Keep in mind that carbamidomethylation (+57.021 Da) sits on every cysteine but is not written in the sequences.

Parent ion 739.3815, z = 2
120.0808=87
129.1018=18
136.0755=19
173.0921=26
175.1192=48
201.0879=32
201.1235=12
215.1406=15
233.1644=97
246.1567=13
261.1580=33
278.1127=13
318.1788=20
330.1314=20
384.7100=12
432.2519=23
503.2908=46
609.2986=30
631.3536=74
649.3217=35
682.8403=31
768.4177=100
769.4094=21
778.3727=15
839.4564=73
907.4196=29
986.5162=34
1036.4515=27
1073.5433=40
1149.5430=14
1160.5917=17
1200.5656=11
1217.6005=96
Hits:
#1 LFGSSFAHQASVAR: 0.99
Modifications: none | Chemical formula: C66H100N20O19 | Monoisotopic mass: 1476.7474 Da | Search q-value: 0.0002 | Taxon: Rattus norvegicus | Residues whose order the peaks leave open: S11-V12
Ion assignments:
immonium F 120.08
y1+ 175.12
a2+ 233.16
y2+ 246.16
b2+ 261.16
b3+ 318.18
y7++ 384.71
y4+ 432.25
y5+ 503.29
y12++ 609.30
y6+ 631.35
y13++ 682.84
y7+ 768.42
y8+ 839.46
y9+ 986.52
y10+ 1073.54
y11+ 1160.59
y12-NH3+ 1200.57
y12+ 1217.60

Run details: Taxon: Rattus norvegicus. Experimental condition: material: neonatal cardiomyocyte and sympathetic neuron co-culture cells; treatment: co-culture with sympathetic stellate neurons. Peptides were produced with trypsin as the protease. Spectrometer: Q Exactive.